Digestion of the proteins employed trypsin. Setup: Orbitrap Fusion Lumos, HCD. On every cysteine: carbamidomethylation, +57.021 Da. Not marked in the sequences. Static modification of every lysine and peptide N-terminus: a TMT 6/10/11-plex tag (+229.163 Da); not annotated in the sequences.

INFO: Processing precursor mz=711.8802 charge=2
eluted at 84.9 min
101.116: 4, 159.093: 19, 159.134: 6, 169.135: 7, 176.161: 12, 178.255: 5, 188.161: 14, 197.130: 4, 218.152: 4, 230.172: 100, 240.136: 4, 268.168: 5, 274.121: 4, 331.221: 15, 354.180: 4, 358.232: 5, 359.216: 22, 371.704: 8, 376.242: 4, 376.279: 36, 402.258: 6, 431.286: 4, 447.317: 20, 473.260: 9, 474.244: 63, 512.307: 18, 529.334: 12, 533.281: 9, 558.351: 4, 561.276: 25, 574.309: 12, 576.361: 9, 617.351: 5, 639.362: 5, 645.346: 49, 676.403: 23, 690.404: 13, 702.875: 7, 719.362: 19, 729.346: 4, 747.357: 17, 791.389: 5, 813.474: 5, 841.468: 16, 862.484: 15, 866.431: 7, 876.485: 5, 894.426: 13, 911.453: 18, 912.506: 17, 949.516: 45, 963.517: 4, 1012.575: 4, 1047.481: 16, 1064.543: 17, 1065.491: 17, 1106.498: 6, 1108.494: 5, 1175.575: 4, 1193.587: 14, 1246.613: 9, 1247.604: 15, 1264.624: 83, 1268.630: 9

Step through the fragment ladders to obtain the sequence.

For precursor m/z 711.8802 and charge 2+: neutral mass 1421.746 Da.

y series, reading in from the C-terminus, initial value water plus a proton (19.018):
y1 376.279: +357.261 = K(+229.16)
y2 529.334: +153.055 = H(+15.99)
y3 676.403: +147.069 = F
y4 862.484: +186.081 = W
y5 949.516: +87.032 = S
y6 1064.543: +115.027 = D
Step from the last y ion to MH+: 358.21 = E with the terminal +229.16

With a proton (1.007) as the starting point, the b ladder from the N-terminus reads:
b1 359.216: +358.209 = E with the terminal +229.16
b2 474.244: +115.028 = D
b3 561.276: +87.032 = S
b4 747.357: +186.081 = W
b5 894.426: +147.069 = F
b6 1047.481: +153.055 = H(+15.99)
From the last b ion up to MH+ less water: 357.26 = K(+229.16)

The matched sequence, EDSWFH(+15.99)K, has a theoretical mass of 1421.735 Da.

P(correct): 90%
Labelled peaks: 230.172 -> cleaved tag; 474.244 -> b2; 949.516 -> y5; 376.279 -> y1; 561.276 -> b3; 676.403 -> y3; 359.216 -> b1; 719.362 -> a4; 159.093 -> Imm-W; 512.307 -> y2-NH3; 747.357 -> b4; 1064.543 -> y6; 1047.481 -> b6; 331.221 -> a1; 862.484 -> y4; 894.426 -> b5; 529.334 -> y2; 533.281 -> a3; 866.431 -> a5; 702.875 -> precursor-H2O²⁺; 729.346 -> b4-H2O